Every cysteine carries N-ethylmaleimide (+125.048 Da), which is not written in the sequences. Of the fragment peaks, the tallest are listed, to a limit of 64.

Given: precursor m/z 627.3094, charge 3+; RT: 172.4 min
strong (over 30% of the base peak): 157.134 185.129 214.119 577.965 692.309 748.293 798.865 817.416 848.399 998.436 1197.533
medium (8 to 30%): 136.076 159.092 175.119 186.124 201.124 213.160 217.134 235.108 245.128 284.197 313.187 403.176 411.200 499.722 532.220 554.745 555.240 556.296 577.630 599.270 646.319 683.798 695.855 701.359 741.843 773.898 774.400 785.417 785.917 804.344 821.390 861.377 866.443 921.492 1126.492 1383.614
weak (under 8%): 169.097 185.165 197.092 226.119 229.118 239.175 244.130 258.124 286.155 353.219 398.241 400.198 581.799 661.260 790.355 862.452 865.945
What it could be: {"ALVNVWAQHLSEECR": "confident"}
Explained intensity: 70%
Stretches of unproven order: A1-L2
Peak annotations: 175.119 is y1 +R; 403.176 is y2 +C; 532.220 is y3 +E; 661.260 is y4 +E; 748.293 is y5 +S; 861.377 is y6 +L; 998.436 is y7 +H; 499.722 is y7(2+); 1126.492 is y8 +Q; 1197.533 is y9 +A; 599.270 is y9(2+); 1383.614 is y10 +W; 692.309 is y10(2+); 741.843 is y11(2+) +V; 798.865 is y12(2+) +N; 848.399 is y13(2+) +V; 185.129 is b2 +AL; 284.197 is b3 +V; 398.241 is b4 +N; 554.745 is y8-H2O(2+); 555.240 is y8-NH3(2+); 683.798 is y10-NH3(2+); 790.355 is y12-NH3(2+); 157.134 is a2; 185.165 is int LV-CO; 186.124 is int VN-CO; 201.124 is int LS; 213.160 is int LV; 214.119 is int VN; 258.124 is int WA; 286.155 is int VW; 313.187 is int VNV; 400.198 is int NVW; 159.092 is immonium W

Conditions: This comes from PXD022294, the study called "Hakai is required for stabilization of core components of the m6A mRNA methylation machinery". Sample: Drosophila melanogaster. The sample: strain: S2R+; material: cells; genotype: control knockdown (lacZ dsRNA). enzyme=trypsin. Mass spectrometer Q Exactive Plus, fragmentation HCD.